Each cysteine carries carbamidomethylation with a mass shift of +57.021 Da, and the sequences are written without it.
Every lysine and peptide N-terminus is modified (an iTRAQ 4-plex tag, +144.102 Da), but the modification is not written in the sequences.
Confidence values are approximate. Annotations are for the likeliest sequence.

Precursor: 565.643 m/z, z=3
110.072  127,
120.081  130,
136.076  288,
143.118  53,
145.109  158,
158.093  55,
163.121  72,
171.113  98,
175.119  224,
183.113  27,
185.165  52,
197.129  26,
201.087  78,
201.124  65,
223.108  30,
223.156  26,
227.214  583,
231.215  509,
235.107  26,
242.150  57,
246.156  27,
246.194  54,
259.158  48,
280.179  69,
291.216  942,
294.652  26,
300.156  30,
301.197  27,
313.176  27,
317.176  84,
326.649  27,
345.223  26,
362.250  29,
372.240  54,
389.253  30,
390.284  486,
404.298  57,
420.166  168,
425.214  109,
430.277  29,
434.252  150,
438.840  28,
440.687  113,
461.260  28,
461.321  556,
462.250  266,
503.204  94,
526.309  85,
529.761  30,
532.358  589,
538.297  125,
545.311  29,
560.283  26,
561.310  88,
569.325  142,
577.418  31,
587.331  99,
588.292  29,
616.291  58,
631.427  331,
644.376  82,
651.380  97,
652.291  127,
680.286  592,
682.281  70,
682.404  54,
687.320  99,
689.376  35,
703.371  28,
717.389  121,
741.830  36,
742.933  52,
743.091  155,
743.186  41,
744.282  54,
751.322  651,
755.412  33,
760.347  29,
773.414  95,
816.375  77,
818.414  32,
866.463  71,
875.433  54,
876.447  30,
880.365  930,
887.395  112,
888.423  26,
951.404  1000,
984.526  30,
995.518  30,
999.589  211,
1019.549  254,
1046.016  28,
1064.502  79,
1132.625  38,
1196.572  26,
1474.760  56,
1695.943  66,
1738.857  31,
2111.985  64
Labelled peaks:
951.404 b7
291.216 y1
880.365 b6
751.322 b5
680.286 b4
532.358 y4
461.321 y3
390.284 y2
631.427 y5
420.166 b2
145.109 cleaved tag
652.291 a4
171.113 int(VA)
503.204 b3-CH4SO
201.087 int(AE)
616.291 b4-CH4SO
242.150 int(VAA)
143.118 int(VA-CO)
What it could be:
  CDM[Oxidation]IAEAIVAAVK (confidence 99%)
Modifications: oxidation on M3; Measured neutral mass: 1693.907 Da; Residues whose order the peaks leave open: C1-D2, M3-I4

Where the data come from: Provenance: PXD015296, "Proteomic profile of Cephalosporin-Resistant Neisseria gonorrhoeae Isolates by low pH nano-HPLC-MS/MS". The sample was sourced from Neisseria gonorrhoeae. The study compares the whole-cell proteomes of three extended-spectrum cephalosporin-resistant Neisseria gonorrhoeae clinical isolates with the susceptible reference strain ATCC 49226 to explore resistance mechanisms. All four strains were labelled with iTRAQ 4plex, mixed, and fractionated by high-pH reversed-phase chromatography before low-pH nano-LC-MS/MS. Sample conditions: material: cells; medium: GC agar; time: 20 h growth; extract: whole-cell lysate, tryptic peptides; itraq channels: reference strain ATCC 49226 (114) and three cephalosporin-resistant clinical isolates (115, 116, 117). Digestion protease: trypsin. Instrument | Q Exactive.